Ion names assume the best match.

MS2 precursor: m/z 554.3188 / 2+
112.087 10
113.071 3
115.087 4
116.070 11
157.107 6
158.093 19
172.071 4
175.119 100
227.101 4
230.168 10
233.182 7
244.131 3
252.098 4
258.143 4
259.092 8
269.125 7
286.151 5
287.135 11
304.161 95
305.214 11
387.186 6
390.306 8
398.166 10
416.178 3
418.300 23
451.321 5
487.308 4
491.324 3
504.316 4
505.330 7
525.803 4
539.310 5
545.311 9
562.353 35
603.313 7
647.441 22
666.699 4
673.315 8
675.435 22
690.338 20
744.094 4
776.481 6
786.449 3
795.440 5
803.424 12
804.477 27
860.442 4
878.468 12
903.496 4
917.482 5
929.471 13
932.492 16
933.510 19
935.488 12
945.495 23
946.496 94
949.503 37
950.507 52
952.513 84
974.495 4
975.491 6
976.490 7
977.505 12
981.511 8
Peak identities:
m/z 175.119: y1
m/z 304.161: y2
m/z 603.313: y5
m/z 690.338: y6
m/z 418.300: b1
m/z 505.330: b2
m/z 562.353: b3
m/z 675.435: b4
m/z 804.477: b5
m/z 933.510: b6
m/z 157.107: y1-H2O
m/z 158.093: y1-NH3
m/z 286.151: y2-H2O
m/z 287.135: y2-NH3
m/z 416.178: y3-NH3
m/z 673.315: y6-NH3
m/z 390.306: a1
m/z 647.441: a4
m/z 776.481: a5
m/z 545.311: precursor-H2O++
m/z 258.143: int SGI
m/z 259.092: int EE
m/z 387.186: int SGIE
m/z 112.087: imm(R-NH3)
m/z 305.214: cleaved tag
Likeliest peptide: [TMTpro]-LSGIEER (99%)
Mods: a TMTpro tag on the N-terminus
Elemental formula: C41[13C]7H83N11[15N]2O16
Calculated mass: 1106.6256 Da
Mass error: -2.3 ppm
Protein match: Spectrin beta chain, non-erythrocytic 1 (SPTBN1, Q01082)
Protein positions: 824-830
Protein's organism: Homo sapiens

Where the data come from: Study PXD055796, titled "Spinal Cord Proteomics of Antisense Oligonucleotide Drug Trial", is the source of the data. The sample was obtained from Homo sapiens. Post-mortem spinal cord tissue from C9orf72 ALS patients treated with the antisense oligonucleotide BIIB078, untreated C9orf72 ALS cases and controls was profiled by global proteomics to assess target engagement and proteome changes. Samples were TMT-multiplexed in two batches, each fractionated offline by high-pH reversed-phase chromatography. The sample: run type: fraction series; material: spinal cord tissue; extract: high-pH reversed-phase peptide fraction; fraction: 58. Cleavage enzyme: trypsin. Spectra were acquired by HCD fragmentation; the instrument was Orbitrap Astral.